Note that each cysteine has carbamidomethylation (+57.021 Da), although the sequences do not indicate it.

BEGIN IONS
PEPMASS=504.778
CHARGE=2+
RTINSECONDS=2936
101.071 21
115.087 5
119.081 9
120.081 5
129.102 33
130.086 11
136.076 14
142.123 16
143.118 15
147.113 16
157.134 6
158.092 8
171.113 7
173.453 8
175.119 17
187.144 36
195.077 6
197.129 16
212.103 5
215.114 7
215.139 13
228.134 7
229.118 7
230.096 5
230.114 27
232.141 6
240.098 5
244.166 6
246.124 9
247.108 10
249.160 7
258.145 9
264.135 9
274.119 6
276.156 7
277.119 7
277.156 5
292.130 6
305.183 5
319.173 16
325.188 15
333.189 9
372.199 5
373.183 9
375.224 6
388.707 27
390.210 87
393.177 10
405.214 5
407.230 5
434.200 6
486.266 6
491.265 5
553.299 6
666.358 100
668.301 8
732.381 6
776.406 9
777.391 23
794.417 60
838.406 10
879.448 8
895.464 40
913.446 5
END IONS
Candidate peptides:
  ITQYLGTGR: high
Chemical formula: C44H73N13O14; Calculated monoisotopic mass: 1007.5400 Da; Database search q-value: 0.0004; Protein: Small ribosomal subunit protein uS9 (rpsI, Q8RGG8); Location: 5-13; Organism: Fusobacterium nucleatum; Observed mass: 1007.541 Da; Order taken from the database: Y4-L5
Peak assignments:
175.12: y1
232.14: y2
333.19: y3
390.21: y4
666.36: y6
794.42: y7
895.46: y8
215.14: b2
158.09: y1-NH3
215.11: y2-NH3
372.20: y4-H2O
373.18: y4-NH3
486.27: y5-NH3
776.41: y7-H2O
777.39: y7-NH3
388.71: y7-H2O++
197.13: b2-H2O
325.19: b3-H2O
187.14: a2
143.12: int(LG-CO)
171.11: int(LG)
212.10: int(TQ-H2O)
230.11: int(TQ)
249.16: int(YL-CO)
264.14: int(QY-CO)
277.16: int(YL)
292.13: int(QY)
393.18: int(TQY)
405.21: int(QYL)
101.07: immonium Q
136.08: immonium Y

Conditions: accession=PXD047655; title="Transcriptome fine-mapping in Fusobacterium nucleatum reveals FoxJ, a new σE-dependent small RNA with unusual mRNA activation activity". The sample originates from Fusobacterium nucleatum subsp. nucleatum ATCC 23726. Sample details: strain: ATCC 23726; material: cells; genome: NZ_CP028109.1. Digestion of the proteins employed trypsin. Peptides were fragmented with HCD and the spectra were recorded on Orbitrap Fusion.